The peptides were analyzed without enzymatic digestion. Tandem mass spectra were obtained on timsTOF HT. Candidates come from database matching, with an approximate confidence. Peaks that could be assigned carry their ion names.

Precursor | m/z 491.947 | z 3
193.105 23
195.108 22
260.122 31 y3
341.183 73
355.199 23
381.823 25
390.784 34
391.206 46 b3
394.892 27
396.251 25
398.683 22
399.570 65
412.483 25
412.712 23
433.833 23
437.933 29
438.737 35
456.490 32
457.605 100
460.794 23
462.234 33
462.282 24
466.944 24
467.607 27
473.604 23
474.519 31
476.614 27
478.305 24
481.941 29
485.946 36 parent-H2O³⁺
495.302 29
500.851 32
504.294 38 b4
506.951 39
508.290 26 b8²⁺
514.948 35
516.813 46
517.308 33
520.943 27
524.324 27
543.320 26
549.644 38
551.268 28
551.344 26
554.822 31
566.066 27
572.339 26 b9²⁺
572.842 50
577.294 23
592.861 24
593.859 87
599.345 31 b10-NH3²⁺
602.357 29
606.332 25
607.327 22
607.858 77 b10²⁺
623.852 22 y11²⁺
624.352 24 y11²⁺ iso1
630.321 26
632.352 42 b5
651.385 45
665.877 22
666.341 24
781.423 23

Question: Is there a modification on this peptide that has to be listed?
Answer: None to report.

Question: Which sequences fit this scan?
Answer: ARYIQQVRKAPSG
P(correct): 99%
Not ruled out: none found

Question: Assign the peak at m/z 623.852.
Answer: m/z 623.852 is labelled y11²⁺, which refers to the last 11 residues (YIQQVRKAPSG), charge 2+.

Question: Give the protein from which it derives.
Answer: Cholecystokinin (Cck, P09240), residues 63 to 75.

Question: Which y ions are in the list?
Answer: y3 and y11.